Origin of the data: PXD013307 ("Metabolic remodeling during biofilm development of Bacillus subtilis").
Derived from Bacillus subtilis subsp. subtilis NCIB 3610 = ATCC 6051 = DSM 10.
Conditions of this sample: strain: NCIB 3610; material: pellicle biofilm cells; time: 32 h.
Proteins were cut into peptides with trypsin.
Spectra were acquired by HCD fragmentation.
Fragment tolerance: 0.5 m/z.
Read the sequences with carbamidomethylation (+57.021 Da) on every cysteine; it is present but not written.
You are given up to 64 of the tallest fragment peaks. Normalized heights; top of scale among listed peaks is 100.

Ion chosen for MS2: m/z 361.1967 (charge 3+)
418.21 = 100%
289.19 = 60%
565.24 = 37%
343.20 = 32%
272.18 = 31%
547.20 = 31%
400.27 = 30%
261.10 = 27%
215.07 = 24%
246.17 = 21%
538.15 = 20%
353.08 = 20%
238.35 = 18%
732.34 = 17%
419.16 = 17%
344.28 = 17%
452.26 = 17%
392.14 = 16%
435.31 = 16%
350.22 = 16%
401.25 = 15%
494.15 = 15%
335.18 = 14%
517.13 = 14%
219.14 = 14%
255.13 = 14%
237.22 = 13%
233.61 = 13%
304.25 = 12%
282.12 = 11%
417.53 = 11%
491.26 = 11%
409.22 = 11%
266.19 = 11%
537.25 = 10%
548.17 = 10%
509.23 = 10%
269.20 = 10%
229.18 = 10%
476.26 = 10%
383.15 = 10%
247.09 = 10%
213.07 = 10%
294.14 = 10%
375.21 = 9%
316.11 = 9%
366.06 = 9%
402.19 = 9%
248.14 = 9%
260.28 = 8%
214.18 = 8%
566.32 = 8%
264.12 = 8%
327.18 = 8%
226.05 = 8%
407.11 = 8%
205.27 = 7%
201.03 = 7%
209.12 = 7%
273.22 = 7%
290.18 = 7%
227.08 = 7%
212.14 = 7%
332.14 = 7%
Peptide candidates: {"IVHGSAVENR": "high"}
Formula: C45H76N16O15; Calculated mass: 1080.5676 Da; Intensity explained: 29%; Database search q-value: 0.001; Organism: Bacillus subtilis; Measured neutral mass: 1080.568 Da
Fragment ions: b2 at 213.07, y2 at 289.19, b3-18 at 332.14, b3 at 350.22, b4 at 407.11, y3 at 418.21, y3 iso1 at 419.16, y8^2 at 435.31, b6 at 565.24, b6 iso1 at 566.32, y7 at 732.34